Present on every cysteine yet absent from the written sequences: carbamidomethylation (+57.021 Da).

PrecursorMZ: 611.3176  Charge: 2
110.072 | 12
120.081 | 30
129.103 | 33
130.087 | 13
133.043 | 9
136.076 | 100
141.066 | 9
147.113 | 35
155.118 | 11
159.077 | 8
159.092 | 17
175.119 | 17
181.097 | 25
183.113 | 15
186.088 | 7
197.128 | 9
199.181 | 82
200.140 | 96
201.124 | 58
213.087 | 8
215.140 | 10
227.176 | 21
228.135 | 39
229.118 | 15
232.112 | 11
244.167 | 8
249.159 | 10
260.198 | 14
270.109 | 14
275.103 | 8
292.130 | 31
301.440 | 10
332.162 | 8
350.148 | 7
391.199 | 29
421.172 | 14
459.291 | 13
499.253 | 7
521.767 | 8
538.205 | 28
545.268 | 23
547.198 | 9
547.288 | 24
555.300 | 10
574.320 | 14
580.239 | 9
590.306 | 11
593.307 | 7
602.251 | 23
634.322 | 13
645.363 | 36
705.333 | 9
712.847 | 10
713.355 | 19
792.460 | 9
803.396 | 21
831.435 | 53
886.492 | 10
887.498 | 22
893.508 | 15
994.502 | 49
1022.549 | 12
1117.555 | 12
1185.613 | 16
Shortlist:
1. NLYWADAQLK, 99%
PTMs: none; Calculated mass: 1220.6190 Da; Share of listed intensity explained: 41%; Cleavages seen: 7 of 9; Protein match: Low-density lipoprotein receptor-related protein 2 (lrp2b, A0A8M9Q8X3); Taxon: Danio rerio
What each peak is:
110.072 | 12 unassigned
120.081 | 30 unassigned
129.103 | 33 y(1)-H2O
130.087 | 13 y(1)-NH3
133.043 | 9 unassigned
136.076 | 100 Y immonium
141.066 | 9 unassigned
147.113 | 35 y(1)
155.118 | 11 unassigned
159.077 | 8 unassigned
159.092 | 17 W immonium
175.119 | 17 unassigned
181.097 | 25 unassigned
183.113 | 15 unassigned
186.088 | 7 unassigned
197.128 | 9 unassigned
199.181 | 82 unassigned
200.140 | 96 a(2)
201.124 | 58 unassigned
213.087 | 8 unassigned
215.140 | 10 unassigned
227.176 | 21 unassigned
228.135 | 39 b(2)
229.118 | 15 unassigned
232.112 | 11 unassigned
244.167 | 8 unassigned
249.159 | 10 unassigned
260.198 | 14 y(2)
270.109 | 14 unassigned
275.103 | 8 unassigned
292.130 | 31 unassigned
301.440 | 10 unassigned
332.162 | 8 unassigned
350.148 | 7 unassigned
391.199 | 29 b(3)
421.172 | 14 unassigned
459.291 | 13 y(4)
499.253 | 7 unassigned
521.767 | 8 unassigned
538.205 | 28 unassigned
545.268 | 23 unassigned
547.198 | 9 unassigned
547.288 | 24 unassigned
555.300 | 10 unassigned
574.320 | 14 y(5)
580.239 | 9 unassigned
590.306 | 11 unassigned
593.307 | 7 unassigned
602.251 | 23 unassigned
634.322 | 13 unassigned
645.363 | 36 y(6)
705.333 | 9 unassigned
712.847 | 10 unassigned
713.355 | 19 unassigned
792.460 | 9 unassigned
803.396 | 21 unassigned
831.435 | 53 y(7)
886.492 | 10 unassigned
887.498 | 22 unassigned
893.508 | 15 unassigned
994.502 | 49 y(8)
1022.549 | 12 unassigned
1117.555 | 12 unassigned
1185.613 | 16 unassigned

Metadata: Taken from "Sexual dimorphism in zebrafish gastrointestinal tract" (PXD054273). Sample from Danio rerio. Sample conditions: material: gastrointestinal tract. For digestion, trypsin was used. Instrument: Q Exactive HF; fragmentation: HCD.